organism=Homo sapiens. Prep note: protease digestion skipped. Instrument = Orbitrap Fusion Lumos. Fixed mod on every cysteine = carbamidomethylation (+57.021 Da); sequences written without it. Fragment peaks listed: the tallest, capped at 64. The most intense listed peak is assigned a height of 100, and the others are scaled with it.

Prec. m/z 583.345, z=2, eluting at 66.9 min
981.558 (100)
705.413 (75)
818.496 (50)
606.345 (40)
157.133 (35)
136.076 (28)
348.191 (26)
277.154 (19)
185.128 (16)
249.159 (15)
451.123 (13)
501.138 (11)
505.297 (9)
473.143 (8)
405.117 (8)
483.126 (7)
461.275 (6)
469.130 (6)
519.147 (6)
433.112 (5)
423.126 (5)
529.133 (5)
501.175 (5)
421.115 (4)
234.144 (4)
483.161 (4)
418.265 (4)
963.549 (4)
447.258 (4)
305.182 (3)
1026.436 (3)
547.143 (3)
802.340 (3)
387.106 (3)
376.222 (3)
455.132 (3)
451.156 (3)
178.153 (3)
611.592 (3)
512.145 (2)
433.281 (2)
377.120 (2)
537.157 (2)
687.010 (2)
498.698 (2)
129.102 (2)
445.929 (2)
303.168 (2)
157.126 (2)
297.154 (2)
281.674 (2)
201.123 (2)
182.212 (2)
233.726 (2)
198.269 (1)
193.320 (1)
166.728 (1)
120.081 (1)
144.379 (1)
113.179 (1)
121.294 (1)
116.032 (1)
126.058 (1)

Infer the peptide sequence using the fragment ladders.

The precursor ion at m/z 583.345 carries charge 2+, so its neutral mass is 1164.675 Da.

The y ladder begins at 19.018 (water plus a proton) and is read from the C-terminus:
y2 234.144: +215.126 = a gap that fits K + S (order open)
y3 305.182: +71.038 = A
y4 418.265: +113.083 = L/I
y5 505.297: +87.032 = S
y6 606.345: +101.048 = T
y7 705.413: +99.068 = V
y8 818.496: +113.083 = L/I
y9 981.558: +163.062 = Y
Between the last y ion and the whole peptide (MH+): 184.12 = a gap that fits A + L/I (order open)

From a start of one proton (1.007), the b ions read from the N-terminal end:
b2 185.128: +184.121 = a gap that fits A + L/I (order open)
b3 348.191: +163.063 = Y
b4 461.275: +113.084 = L/I

Reading, N- to C-terminus: <gap 184.121>YLVTSLA<gap 215.126> (unresolved stretches are given as masses). I and L are not distinguished.

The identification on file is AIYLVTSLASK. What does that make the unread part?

AI accounts for the 184.121 gap (calc. 184.121).
SK accounts for the 215.126 gap (calc. 215.127).
Whole peptide: calculated 1164.675 Da, measured 1164.675.

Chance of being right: 0.99
Labelled peaks: 981.558 is y9, 705.413 is y7, 818.496 is y8, 606.345 is y6, 157.133 is a2, 136.076 is immonium Y, 348.191 is b3, 277.154 is internal IY, 185.128 is b2, 249.159 is internal IY-28, 505.297 is y5, 461.275 is b4, 234.144 is y2, 418.265 is y4, 963.549 is y9-18, 305.182 is y3, 376.222 is internal YLV, 433.281 is a4, 129.102 is y1-18, 201.123 is internal VT